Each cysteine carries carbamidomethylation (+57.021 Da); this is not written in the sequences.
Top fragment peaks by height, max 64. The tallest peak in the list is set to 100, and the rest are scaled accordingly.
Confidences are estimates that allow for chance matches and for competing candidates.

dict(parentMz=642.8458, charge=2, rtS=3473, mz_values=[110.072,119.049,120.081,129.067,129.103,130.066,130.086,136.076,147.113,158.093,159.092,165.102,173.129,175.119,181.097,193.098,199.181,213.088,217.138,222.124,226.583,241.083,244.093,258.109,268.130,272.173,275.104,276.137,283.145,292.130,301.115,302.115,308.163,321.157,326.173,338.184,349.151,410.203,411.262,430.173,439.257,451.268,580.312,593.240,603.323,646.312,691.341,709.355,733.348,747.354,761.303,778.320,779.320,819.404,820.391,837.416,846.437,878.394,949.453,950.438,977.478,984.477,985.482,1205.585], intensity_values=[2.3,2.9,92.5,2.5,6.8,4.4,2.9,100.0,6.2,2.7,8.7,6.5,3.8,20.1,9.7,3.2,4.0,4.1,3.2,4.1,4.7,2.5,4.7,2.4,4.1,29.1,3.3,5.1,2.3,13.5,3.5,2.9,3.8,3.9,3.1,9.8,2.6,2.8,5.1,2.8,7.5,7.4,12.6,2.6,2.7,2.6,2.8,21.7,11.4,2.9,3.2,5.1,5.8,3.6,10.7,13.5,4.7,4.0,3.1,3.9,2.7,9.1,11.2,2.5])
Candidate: (pyro)-QTLLLSTASDPR
Conf.: confident
Formula: C55H93N15O20 | Backbone bonds with an ion: 7 of 11
Annotation:
y(1) 175.119
y(2) 272.173
y(6) 646.312
y(7) 733.348
y(8) 846.437
b(2) 213.088
b(3) 326.173
b(4) 439.257
y(1)-NH3 158.093
b(3)-H2O 308.163
a(4) 411.262

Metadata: Sample origin: Arabidopsis thaliana. Experimental condition: strain: Col-0; genotype: wild type; treatment: 15N metabolic labelling. Cleaved with trypsin. Precursors were fragmented using HCD; instrument: Orbitrap Exploris 240.